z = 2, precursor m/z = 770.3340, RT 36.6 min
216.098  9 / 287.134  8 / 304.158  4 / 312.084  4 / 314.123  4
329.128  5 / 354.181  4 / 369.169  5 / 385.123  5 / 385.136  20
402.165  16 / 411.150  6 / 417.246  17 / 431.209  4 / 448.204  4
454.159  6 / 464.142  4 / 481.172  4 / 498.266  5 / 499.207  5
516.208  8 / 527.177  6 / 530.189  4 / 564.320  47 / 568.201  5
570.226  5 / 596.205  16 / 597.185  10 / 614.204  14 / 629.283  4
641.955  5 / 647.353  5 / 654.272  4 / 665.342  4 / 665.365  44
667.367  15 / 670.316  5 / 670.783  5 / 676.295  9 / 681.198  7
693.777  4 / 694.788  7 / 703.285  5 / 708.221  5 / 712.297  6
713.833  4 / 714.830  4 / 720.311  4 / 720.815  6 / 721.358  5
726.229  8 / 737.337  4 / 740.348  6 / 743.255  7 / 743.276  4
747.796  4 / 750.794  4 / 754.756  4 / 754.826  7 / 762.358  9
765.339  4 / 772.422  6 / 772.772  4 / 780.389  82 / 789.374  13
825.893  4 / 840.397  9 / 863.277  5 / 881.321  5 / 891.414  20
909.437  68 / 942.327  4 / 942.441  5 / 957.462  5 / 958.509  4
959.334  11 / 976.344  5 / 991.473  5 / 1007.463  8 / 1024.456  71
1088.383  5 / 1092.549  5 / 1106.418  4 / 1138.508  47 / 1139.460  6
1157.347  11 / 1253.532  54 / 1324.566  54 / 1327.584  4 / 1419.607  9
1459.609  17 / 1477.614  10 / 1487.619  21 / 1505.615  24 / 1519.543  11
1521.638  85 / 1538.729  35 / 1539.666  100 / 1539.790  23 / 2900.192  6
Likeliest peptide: TNADNDEDTFLER
How sure: 0.99
Runners-up: none close
Mods: none | Calculated monoisotopic mass: 1538.6485 Da | Precursor mass error: +3.2 ppm | Explained intensity: 53% | Observed mass: 1538.653 Da
Explained peaks: 216.098 = b2, 287.134 = b3, 304.158 = y2, 385.136 = b4-NH3, 402.165 = b4, 417.246 = y3, 516.208 = b5, 564.320 = y4, 614.204 = b6-NH3, 647.353 = y5-H2O, 654.272 = y11-NH3^2+, 665.365 = y5, 743.255 = b7-NH3, 780.389 = y6, 891.414 = y7-H2O, 909.437 = y7, 959.334 = b9-NH3, 976.344 = b9, 1024.456 = y8, 1138.508 = y9, 1253.532 = y10, 1324.566 = y11, 1539.666 = precursor

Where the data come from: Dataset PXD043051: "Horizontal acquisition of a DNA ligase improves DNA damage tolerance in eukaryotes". Source species: Adineta vaga. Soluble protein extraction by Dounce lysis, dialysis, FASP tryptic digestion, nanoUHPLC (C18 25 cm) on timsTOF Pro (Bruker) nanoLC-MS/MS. Sample conditions: material: whole animal soluble protein extract. The enzyme used for digestion was trypsin. The experiment used timsTOF Pro as its mass spectrometer.